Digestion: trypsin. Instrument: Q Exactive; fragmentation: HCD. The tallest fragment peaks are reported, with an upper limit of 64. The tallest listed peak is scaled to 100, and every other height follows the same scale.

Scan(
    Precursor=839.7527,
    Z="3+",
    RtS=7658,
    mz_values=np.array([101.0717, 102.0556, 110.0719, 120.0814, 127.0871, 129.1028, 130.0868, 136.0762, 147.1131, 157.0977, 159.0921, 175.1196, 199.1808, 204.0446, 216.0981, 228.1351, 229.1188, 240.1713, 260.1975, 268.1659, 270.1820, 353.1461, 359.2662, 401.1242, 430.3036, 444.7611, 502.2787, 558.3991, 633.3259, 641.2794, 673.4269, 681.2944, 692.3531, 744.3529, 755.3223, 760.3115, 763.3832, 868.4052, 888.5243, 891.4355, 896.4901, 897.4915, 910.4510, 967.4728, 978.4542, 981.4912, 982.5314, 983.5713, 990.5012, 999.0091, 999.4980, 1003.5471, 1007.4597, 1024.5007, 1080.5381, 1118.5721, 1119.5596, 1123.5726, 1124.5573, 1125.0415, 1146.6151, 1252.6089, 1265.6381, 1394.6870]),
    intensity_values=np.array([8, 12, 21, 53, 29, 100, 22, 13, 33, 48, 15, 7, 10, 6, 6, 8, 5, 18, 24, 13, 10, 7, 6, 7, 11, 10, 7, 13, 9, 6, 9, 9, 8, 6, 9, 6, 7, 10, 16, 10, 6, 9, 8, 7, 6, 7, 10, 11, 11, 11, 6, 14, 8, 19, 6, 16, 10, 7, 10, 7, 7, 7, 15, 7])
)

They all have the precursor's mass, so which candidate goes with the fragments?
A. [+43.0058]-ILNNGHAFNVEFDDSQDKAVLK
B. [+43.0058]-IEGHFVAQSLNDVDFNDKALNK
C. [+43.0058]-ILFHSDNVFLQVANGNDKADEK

A, peptide [+43.0058]-ILNNGHAFNVEFDDSQDKAVLK.

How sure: very likely
Assignments: 101.0717 (immonium Q), 102.0556 (immonium E), 110.0719 (immonium H), 120.0814 (immonium F), 129.1028 (a1), 130.0868 (y1-NH3), 147.1131 (y1), 157.0977 (b1), 216.0981 (SQ internal), 228.1351 (LN internal), 229.1188 (VE internal), 260.1975 (y2), 270.1820 (b2), 359.2662 (y3), 430.3036 (y4), 444.7611 (y8(2+)), 502.2787 (y9(2+)), 558.3991 (y5), 633.3259 (y11(2+)), 673.4269 (y6), 692.3531 (b6), 763.3832 (b7), 888.5243 (y8), 910.4510 (b8), 1003.5471 (y9), 1007.4597 (b9-NH3), 1024.5007 (b9), 1118.5721 (y10), 1123.5726 (b10), 1252.6089 (b11), 1265.6381 (y11), 1394.6870 (y12)